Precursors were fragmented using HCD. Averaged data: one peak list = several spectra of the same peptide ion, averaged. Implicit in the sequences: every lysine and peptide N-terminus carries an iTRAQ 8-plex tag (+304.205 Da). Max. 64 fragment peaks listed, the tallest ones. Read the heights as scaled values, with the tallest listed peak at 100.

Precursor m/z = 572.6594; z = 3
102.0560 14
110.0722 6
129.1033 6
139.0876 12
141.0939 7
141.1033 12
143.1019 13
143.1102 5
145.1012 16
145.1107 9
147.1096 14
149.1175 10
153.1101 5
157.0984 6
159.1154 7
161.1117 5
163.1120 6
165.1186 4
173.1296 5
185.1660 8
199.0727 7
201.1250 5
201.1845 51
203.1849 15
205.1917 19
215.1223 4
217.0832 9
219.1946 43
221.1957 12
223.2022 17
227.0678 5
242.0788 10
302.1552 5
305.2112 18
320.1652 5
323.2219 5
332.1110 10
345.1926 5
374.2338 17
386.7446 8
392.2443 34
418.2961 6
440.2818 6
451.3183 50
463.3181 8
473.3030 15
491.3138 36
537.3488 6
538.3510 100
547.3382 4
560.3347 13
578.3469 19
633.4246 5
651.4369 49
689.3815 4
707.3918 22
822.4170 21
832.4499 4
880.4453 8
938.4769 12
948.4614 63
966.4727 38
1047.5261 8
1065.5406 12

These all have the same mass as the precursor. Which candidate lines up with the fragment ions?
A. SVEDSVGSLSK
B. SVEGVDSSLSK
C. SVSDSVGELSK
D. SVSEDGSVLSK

D, sequence SVSEDGSVLSK.

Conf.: 99%
Peak labels: y2 (538.35) | b7-H2O (948.46) | y1 (451.32) | y3 (651.44) | b7 (966.47) | b2 (491.31) | b1 (392.24) | b4 (707.39) | b5 (822.42) | b3 (578.35) | cleaved tag (305.21) | b2-H2O (473.30) | Imm-E (102.06) | b3-H2O (560.33) | a7 (938.48) | b8 (1065.54) | int(SED) (332.11) | int(SE) (217.08) | b8-H2O (1047.53) | a2 (463.32) | int(SE-H2O) (199.07) | int(LS-CO) (173.13) | int(LS) (201.13) | y3-H2O (633.42) | b4-H2O (689.38)